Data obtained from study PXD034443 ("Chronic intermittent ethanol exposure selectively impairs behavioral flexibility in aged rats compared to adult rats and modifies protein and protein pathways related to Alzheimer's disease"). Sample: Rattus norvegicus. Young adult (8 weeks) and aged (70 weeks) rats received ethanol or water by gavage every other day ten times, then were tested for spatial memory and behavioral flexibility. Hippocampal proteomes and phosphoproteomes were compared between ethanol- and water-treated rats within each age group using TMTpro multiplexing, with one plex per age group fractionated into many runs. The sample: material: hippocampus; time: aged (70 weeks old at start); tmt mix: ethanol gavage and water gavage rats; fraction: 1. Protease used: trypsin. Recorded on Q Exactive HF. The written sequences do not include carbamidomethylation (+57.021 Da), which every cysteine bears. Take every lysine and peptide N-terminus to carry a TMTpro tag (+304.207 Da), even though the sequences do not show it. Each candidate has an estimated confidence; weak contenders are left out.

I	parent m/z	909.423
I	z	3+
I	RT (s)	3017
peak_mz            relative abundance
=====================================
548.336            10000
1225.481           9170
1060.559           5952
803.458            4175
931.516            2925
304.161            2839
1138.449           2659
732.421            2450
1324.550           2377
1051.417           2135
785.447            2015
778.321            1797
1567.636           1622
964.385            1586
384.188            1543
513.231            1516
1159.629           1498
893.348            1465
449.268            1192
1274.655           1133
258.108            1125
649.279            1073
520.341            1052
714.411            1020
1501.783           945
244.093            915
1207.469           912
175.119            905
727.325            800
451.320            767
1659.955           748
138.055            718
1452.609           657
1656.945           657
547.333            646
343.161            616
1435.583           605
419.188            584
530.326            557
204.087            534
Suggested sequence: GSVPSAQEVDQVSSSADETEDER - 99%
PTMs: only the fixed ones
Formula: C103[13C]7H177N29[15N]2O49
Bonds covered: 19 of 22
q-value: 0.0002
Measured neutral mass: 2725.247 Da
Peak labels: 175.119 (y1); 244.093 (internal DQ); 258.108 (internal QE); 304.161 (y2); 343.161 (internal VDQ); 384.188 (internal PSAQ); 419.188 (y3); 449.268 (b2); 513.231 (internal PSAQE); 520.341 (a3); 530.326 (b3-18); 548.336 (b3); 649.279 (y5); 714.411 (b5-18); 732.421 (b5); 778.321 (y6); 785.447 (b6-18); 803.458 (b6); 893.348 (y7); 931.516 (b7); 964.385 (y8); 1051.417 (y9); 1060.559 (b8); 1138.449 (y10); 1159.629 (b9); 1207.469 (y11-18); 1225.481 (y11); 1274.655 (b10); 1324.550 (y12); 1435.583 (y13-17); 1452.609 (y13); 1501.783 (b12); 1567.636 (y14)